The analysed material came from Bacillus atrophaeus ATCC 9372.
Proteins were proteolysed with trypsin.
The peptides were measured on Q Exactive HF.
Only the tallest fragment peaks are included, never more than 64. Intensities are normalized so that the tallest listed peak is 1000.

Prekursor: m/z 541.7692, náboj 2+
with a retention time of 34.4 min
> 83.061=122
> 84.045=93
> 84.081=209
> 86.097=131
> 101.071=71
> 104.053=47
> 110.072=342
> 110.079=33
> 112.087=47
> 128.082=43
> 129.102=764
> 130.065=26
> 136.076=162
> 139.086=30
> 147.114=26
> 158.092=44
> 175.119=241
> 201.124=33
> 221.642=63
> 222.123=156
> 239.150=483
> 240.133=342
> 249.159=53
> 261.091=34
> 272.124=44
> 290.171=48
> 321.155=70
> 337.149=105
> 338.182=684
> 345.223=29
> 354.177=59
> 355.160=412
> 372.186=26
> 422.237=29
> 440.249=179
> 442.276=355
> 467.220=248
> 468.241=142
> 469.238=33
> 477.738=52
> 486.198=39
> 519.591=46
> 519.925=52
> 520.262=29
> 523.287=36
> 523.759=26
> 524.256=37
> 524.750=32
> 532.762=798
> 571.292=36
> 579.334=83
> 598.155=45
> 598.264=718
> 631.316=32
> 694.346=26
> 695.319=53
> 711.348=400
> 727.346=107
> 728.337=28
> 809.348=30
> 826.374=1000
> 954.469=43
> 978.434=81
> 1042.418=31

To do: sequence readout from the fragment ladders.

Neutral precursor mass: 1081.524 Da, from m/z 541.7692 at charge 2+.

Reading from the C-terminal end, the y series starts at water plus a proton (19.018):
y1 175.119: +156.101 = R
y2 338.182: +163.063 = Y
y3 467.220: +129.038 = E
y4 598.264: +131.044 = M
y5 711.348: +113.084 = L/I
y6 826.374: +115.026 = D
y7 954.469: +128.095 = K
What is left from the last y ion to MH+: 128.06 = Q

Answer: the peptide is QKDIMEYR, with calculated mass 1081.523 Da. The ladders do not distinguish L from I.

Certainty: high
Fragment annotation: {"84.045": "immonium E-H2O", "84.081": "immonium K-NH3", "86.097": "immonium L/I", "101.071": "a1", "104.053": "immonium M", "112.087": "immonium R-NH3", "136.076": "immonium Y", "158.092": "y1-NH3", "175.119": "y1", "239.150": "b2-H2O", "240.133": "b2-NH3", "261.091": "int. ME", "321.155": "y2-NH3", "338.182": "y2", "354.177": "b3-H2O", "355.160": "b3-NH3", "372.186": "b3", "467.220": "y3", "468.241": "b4-NH3", "477.738": "y7^2", "532.762": "p-H2O^2", "598.264": "y4", "711.348": "y5", "727.346": "b6-H2O", "809.348": "y6-NH3", "826.374": "y6", "954.469": "y7"}